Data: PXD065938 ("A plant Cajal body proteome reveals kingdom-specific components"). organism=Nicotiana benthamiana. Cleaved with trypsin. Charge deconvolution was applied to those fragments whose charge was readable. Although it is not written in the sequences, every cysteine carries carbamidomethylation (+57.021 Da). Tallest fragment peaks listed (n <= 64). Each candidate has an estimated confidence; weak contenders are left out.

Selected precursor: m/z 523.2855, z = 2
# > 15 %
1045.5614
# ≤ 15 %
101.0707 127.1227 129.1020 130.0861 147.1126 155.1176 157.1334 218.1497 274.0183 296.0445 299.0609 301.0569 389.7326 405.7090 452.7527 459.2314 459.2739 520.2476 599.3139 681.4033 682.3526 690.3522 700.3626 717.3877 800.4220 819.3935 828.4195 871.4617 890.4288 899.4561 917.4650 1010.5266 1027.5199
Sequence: ALREETQAK
Reliability: very high
Modifications: none | Elemental formula: C43H76N14O16 | Calculated monoisotopic mass: 1044.5564 Da | Error: +0.1 ppm | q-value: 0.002 | Order not shown by the fragments: A1-E5
Interpreted peaks: imm Q 101.0707, y1-H2O 129.1020, y1-NH3 130.0861, y1 147.1126, a2 157.1334, y2 218.1497, b7-H2O(2+) 405.7090, b5 599.3139, b6-H2O 682.3526, b6 700.3626, a7 800.4220, b7 828.4195, a8 871.4617, b8 899.4561, precursor 1045.5614